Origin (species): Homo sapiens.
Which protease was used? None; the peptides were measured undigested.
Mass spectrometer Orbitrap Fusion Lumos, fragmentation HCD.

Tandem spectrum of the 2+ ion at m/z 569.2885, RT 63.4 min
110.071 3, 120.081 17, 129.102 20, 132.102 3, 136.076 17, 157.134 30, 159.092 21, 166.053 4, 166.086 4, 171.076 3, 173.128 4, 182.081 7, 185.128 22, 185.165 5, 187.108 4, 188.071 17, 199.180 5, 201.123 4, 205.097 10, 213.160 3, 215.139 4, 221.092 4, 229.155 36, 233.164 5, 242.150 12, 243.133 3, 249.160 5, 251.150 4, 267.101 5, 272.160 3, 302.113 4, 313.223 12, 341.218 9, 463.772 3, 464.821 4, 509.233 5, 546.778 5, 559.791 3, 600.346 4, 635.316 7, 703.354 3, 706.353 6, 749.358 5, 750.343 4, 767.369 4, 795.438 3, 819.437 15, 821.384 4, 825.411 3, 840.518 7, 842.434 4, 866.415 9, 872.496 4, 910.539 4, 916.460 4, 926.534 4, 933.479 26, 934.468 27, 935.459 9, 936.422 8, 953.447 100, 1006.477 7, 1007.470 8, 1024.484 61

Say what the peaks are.
y1 +W: 205.097
y5: 703.354
y6 +Y: 866.415
y7 +S: 953.447
y8 +A: 1024.484
b2 +IA: 185.128
b3 +S: 272.160
b7: 819.437
b8 +N: 933.479
y2-NH3: 302.113
y7-NH3: 936.422
y8-H2O: 1006.477
b8-NH3: 916.460
a2: 157.134
imm. Y: 136.076
imm. W: 159.092

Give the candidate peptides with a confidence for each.
* IASYRLDNW	99%

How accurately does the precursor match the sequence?
Calc. m/z 569.2880, error +0.9 ppm.

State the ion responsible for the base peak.
Ion y7 is the peak at m/z 953.447: the last 7 residues (SYRLDNW), charge 1+.

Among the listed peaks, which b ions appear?
b2, b3, b7 and b8.

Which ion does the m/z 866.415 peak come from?
The ion at m/z 866.415 is y6, corresponding to the last 6 residues (YRLDNW), charge 1+.